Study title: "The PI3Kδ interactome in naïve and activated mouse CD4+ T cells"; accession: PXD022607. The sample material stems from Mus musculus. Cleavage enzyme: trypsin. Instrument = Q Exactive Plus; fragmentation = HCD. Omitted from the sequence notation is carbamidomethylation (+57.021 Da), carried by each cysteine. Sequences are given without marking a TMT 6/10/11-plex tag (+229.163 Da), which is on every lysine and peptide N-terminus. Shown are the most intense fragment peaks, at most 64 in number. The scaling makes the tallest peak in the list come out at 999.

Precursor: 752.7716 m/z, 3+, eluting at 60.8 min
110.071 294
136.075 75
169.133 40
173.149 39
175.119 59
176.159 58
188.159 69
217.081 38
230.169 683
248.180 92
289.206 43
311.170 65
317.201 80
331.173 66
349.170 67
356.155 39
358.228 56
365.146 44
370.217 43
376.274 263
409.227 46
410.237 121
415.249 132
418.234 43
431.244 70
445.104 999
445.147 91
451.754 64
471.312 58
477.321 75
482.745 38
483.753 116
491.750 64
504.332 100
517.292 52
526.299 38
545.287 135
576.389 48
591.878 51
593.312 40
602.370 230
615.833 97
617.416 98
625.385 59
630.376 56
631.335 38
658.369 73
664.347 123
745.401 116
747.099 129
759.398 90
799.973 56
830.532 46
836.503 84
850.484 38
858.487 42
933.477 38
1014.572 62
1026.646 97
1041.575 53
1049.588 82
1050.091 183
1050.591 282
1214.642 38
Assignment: SNNISISERPVNVLQK [99%]
Modified residues: only the fixed ones | Elemental formula: C92[13C]8H172N26[15N]2O30 | Theoretical neutral mass: 2255.3003 Da | Mass error: -3.3 ppm | Bond coverage: 12 of 15 | From protein: Tubulin-specific chaperone E (Tbce, Q8CIV8) | Location: 239-254 | Organism: Mus musculus | Precursor neutral mass: 2255.293 Da
Peaks accounted for:
tag ion 230.169
y1 376.274
b3 545.287
precursor-NH3^3 747.099
int PVNV 410.237
b5 745.401
y2 504.332
y3 617.416
b9^2 615.833
y7 1026.646
b1 317.201
b4 658.369
b2 431.244
int PVN 311.170
a4 630.376
y12^2 799.973
a3 517.292
y8^2 591.878
y5 830.532
a1 289.206
b6 858.487